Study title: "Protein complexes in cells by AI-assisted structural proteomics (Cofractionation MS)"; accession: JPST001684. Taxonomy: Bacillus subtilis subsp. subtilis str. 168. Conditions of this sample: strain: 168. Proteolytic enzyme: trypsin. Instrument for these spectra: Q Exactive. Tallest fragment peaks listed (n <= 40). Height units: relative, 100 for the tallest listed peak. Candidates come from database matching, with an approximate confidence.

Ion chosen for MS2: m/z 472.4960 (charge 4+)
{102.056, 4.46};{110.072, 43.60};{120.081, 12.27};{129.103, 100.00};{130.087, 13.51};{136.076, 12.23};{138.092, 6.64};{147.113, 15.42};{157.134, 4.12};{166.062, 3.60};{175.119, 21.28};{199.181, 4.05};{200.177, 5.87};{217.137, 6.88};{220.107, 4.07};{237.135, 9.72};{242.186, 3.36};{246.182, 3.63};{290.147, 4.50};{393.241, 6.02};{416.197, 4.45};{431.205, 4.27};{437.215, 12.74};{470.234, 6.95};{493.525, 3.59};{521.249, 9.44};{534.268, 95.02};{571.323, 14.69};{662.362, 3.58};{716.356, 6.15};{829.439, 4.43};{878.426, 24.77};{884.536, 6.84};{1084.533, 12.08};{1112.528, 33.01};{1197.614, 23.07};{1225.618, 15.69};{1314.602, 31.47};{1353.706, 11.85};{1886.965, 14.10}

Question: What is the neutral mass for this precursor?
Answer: Applying (m/z − 1.00728) × 4 yields 1885.955 Da.

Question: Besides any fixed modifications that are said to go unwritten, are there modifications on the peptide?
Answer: Yes. Mods: deamidation on N4.

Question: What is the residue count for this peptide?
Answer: It contains 15 residues.

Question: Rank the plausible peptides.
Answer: RTPN(deam)RHDYALKPFDR
Estimated probability: 95%

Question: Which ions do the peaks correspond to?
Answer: 110.072 is immonium H; 120.081 is immonium F; 136.076 is immonium Y; 175.119 is y1+; 242.186 is int(LK); 290.147 is y2+; 431.205 is b7-NH3++; 437.215 is y3+; 470.234 is b4+; 521.249 is b8++; 534.268 is y4+; 662.362 is y5+; 878.426 is b7+; 1084.533 is a9+; 1112.528 is b9+; 1197.614 is a10+; 1225.618 is b10+; 1353.706 is b11+; 1886.965 is precursor+